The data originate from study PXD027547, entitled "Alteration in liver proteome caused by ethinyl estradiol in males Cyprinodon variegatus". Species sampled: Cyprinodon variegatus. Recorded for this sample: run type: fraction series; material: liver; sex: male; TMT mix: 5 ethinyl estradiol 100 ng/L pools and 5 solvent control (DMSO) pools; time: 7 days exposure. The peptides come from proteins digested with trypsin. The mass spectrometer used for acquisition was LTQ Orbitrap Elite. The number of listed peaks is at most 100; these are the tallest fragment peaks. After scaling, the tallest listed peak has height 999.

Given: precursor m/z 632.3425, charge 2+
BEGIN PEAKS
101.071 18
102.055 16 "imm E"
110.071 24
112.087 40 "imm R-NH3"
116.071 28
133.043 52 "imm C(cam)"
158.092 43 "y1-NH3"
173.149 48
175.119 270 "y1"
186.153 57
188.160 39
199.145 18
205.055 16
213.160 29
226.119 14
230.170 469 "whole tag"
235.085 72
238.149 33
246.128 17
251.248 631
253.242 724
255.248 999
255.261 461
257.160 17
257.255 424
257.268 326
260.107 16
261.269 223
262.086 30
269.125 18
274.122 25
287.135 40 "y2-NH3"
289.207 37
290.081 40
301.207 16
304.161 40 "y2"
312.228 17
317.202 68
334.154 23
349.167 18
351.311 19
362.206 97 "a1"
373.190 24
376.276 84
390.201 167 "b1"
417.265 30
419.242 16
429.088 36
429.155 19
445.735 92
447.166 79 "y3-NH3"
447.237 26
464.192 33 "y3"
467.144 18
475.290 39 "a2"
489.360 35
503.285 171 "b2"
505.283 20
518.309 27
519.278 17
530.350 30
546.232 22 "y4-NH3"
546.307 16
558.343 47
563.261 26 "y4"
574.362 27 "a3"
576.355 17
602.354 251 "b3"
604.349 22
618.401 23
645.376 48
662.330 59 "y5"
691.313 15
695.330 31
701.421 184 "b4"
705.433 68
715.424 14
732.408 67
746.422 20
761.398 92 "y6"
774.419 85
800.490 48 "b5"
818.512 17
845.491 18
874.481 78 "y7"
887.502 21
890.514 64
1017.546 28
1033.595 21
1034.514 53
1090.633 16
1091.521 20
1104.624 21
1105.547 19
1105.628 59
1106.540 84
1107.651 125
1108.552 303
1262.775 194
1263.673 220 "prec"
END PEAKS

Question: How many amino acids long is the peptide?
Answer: The peptide has 8 residues.

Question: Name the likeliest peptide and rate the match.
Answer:
#1 (+229.16)-C(+57.02)IVVVC(+57.02)ER | secure, 99%

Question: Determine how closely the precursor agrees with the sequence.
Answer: +2.1 ppm, based on a calculated m/z of 632.3412.

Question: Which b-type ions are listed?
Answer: b1, b2, b3, b4 and b5.

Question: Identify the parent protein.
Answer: Aminopeptidase like 1 (A0A3Q2DV42), residues 110 to 117.

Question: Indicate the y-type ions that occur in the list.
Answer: y1, y2, y3, y4, y5, y6 and y7.